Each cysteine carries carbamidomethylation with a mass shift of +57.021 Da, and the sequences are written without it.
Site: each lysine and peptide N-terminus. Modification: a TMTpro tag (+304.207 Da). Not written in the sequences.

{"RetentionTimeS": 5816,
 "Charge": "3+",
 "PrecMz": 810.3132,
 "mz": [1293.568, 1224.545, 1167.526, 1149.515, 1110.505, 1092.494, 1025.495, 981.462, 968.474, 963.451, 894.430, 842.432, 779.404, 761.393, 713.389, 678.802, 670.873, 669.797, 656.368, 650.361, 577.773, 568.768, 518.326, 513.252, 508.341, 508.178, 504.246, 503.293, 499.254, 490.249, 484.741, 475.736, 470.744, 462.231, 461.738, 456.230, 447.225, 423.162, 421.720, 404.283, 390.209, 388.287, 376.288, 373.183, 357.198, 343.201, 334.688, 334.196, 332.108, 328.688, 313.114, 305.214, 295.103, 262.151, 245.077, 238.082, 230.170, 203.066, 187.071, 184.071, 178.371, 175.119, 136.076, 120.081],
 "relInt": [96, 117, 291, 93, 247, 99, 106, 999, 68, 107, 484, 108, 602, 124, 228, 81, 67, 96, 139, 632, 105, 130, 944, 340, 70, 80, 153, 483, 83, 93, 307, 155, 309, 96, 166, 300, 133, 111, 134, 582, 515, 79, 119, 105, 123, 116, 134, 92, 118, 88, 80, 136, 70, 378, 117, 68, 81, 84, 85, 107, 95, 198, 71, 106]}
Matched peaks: 175.12 y1 +R, 262.15 y2 +S, 390.21 y3 +Q, 503.29 y4 +L, 650.36 y5 +F, 779.40 y6 +E, 894.43 y7 +D, 981.46 y8 +S, 1110.51 y9 +E, 1167.53 y10 +G, 1224.55 y11 +G, 404.28 b1 +V, 518.33 b2 +N, 373.18 y3-NH3, 761.39 y6-H2O, 963.45 y8-H2O, 1092.49 y9-H2O, 1149.52 y10-H2O, 1293.57 y12-H3PO4, 376.29 a1, 187.07 internal-GE, 203.07 internal-SD, 245.08 internal-DE, 332.11 internal-ESD, 120.08 imm F, 305.21 cleaved tag
Peptide matches:
  VNS[Phospho]S[Phospho]GES[Phospho]GGESDEFLQSR - highly likely, 95%
Modifications: phosphorylation on S3, phosphorylation on S4 and phosphorylation on S7
Elemental formula: C83[13C]7H145N24[15N]2O46P3
Monoisotopic mass: 2427.9195 Da
Error: -0.7 ppm
Matched intensity: 62%
Source protein: Eukaryotic translation initiation factor 5B (Eif5b, Q05D44)
Protein positions: 181-198
Species: Mus musculus
Measured neutral mass: 2427.918 Da
Order not shown by the fragments: S3-S7

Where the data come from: Source species: Mus musculus. Sample details: material: pancreas tissue; extract: phosphopeptide enrichment (Fe-NTA). The peptides result from digestion with trypsin. These are HCD spectra acquired on Orbitrap Fusion Lumos.